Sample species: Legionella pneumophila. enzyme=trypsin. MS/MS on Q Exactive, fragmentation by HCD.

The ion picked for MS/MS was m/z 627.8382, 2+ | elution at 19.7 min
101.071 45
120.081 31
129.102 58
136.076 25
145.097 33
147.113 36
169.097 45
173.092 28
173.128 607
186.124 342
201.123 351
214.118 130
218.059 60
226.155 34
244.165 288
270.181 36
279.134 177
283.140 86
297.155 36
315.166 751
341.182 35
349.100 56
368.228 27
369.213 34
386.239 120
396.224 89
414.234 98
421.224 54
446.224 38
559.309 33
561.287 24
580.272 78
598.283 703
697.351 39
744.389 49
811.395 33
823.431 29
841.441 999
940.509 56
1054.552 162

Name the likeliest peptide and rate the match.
{"TVNVPGQLSDPK": 0.99}

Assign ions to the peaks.
101.071	immonium Q
129.102	y1-H2O
147.113	y1
173.128	a2
186.124	int(VN-CO)
201.123	b2
214.118	int(VN)
226.155	y2-H2O
244.165	y2
283.140	int(PGQ)
297.155	b3-H2O
315.166	b3
341.182	y3-H2O
386.239	a4
396.224	b4-H2O
414.234	b4
421.224	y8^2+
446.224	y4
559.309	y5
598.283	int(PGQLSD)
744.389	y7
823.431	y8-H2O
841.441	y8
940.509	y9
1054.552	y10

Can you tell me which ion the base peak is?
You are looking at y8 at m/z 841.441, which corresponds to the last 8 residues (PGQLSDPK), charge 1+.

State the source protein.
Efflux pump membrane transporter (C3928_12930, A0A2S6EWC1), residues 235 to 246; number of other genes with the same peptide: 5.

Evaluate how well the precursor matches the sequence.
The mass error is +0.2 ppm, as the calculated m/z is 627.8381.

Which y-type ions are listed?
y1, y2, y4, y5, y7, y8, y9 and y10.